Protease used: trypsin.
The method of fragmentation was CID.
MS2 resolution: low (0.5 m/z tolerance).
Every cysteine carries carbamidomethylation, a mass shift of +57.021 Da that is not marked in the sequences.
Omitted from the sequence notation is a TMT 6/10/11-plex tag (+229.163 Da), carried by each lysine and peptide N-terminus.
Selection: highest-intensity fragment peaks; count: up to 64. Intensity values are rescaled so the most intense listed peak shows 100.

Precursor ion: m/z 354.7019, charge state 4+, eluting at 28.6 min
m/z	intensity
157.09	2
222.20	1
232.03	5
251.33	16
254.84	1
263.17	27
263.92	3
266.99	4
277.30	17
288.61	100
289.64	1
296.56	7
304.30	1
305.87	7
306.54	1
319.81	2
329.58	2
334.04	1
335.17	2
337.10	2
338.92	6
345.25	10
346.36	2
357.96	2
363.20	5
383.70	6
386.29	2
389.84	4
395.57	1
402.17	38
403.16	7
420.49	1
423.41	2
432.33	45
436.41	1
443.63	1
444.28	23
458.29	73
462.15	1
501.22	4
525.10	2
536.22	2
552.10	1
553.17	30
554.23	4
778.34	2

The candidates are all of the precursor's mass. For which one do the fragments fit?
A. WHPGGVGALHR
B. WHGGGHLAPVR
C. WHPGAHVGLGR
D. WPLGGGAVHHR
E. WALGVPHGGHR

The answer is C, WHPGAHVGLGR. How many b and y ions match? 8 for A, 8 for B, 20 for C, 7 for D and 4 for E.

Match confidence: confident, 99%
Matched peaks: 232.03 y2 | 251.33 y5^2 | 277.30 b2^2 | 288.61 y9^3 | 345.25 y3 or b4-18^2 | 383.70 y8^2 | 389.84 b5^2 | 402.17 y4 | 403.16 y4 13C | 432.33 y9^2 | 458.29 b6^2 | 501.22 y5 | 553.17 b2 | 554.23 b2 13C | 778.34 b5